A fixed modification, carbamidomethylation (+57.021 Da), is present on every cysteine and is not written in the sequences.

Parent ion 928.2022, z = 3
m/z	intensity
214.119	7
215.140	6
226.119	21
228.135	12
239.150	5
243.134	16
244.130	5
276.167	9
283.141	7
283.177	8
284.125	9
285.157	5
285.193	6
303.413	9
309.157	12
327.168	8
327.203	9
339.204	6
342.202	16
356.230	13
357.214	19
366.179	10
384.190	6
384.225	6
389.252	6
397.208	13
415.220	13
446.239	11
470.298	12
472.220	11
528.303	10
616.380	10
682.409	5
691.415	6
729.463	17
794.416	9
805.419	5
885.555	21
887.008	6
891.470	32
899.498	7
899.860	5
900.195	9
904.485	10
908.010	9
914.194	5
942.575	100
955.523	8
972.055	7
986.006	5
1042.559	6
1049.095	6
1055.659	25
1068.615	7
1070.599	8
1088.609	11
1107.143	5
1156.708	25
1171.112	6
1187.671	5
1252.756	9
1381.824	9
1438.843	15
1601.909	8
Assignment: IEVLK[Carbamyl]GSGQLLYGPQTIGGVINLITR - 0.90
Chemical formula: C125H212N34O37
Share of listed intensity explained: 58%
Neutral mass: 2781.585 Da
Residues the ladder does not order: I1-E2, L4-Q9, P14-Q15, G19-V20, N22-L23, T25-R26
Assignments:
942.575	y9
1156.708	y11
1055.659	y10
226.119	PQ internal
885.555	y8
729.463	y6
243.134	b2
342.202	b3
1438.843	y14
356.230	y6-H2O^2
309.157	PQT-H2O internal
228.135	IN internal
616.380	y5
327.203	VIN internal
1381.824	y13
276.167	y2
955.523	b9
1070.599	y21-NH3^2
1601.909	y15
327.168	PQT internal
214.119	GGV internal
1068.615	b10
283.141	GPQ internal
691.415	y13^2
215.140	a2
384.225	GVIN internal
389.252	y3
384.190	GPQT internal
285.193	LK[Carbamyl] internal
682.409	y13-H2O^2

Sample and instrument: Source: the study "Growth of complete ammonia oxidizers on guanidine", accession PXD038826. The sample is from Candidatus Nitrospira inopinata. Peptides were produced with trypsin as the protease. The instrument was Q Exactive HF, and the fragmentation method was HCD.